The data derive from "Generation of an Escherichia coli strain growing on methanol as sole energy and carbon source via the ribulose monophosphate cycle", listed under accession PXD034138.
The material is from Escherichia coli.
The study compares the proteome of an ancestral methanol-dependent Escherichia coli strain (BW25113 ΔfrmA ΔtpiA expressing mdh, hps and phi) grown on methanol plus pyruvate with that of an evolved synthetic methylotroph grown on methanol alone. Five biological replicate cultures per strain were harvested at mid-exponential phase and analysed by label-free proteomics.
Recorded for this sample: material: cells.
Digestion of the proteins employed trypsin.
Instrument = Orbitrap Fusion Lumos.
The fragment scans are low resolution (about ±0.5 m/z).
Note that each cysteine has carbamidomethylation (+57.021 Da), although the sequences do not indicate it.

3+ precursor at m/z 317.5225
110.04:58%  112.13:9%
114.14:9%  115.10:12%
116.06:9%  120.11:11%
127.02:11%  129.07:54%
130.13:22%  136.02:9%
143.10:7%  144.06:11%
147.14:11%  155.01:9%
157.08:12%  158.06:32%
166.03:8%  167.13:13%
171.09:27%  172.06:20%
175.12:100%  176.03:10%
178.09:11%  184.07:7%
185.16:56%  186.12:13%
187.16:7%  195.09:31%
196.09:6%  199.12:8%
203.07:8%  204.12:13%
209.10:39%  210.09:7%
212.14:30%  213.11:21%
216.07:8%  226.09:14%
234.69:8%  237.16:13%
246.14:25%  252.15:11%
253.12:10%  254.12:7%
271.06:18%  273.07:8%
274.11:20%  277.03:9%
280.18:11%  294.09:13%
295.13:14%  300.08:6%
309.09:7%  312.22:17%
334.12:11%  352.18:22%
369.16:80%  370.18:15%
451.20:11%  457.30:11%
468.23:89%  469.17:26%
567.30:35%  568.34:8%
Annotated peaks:
m/z 110.04: imm(H)
m/z 144.06: a2
m/z 155.01: b2-NH3
m/z 158.06: y1-NH3
m/z 175.12: y1
m/z 185.16: y3(2+)
m/z 234.69: y4(2+)
m/z 271.06: b3
m/z 294.09: y2-H2O
m/z 295.13: y2-NH3
m/z 312.22: y2
m/z 352.18: y3-NH3
m/z 369.16: y3
m/z 370.18: y3 M+1
m/z 468.23: y4
m/z 469.17: y4 M+1
m/z 567.30: y5
m/z 568.34: y5 M+1
Peptide call: NGVIVVGHR (prob. 99%)
PTMs: none
Chemical formula: C41H71N15O11
Theoretical neutral mass: 949.5457 Da
Cleavages seen: 6 of 8
Protein match: Glutamate/aspartate import solute-binding protein (gltI, P37902)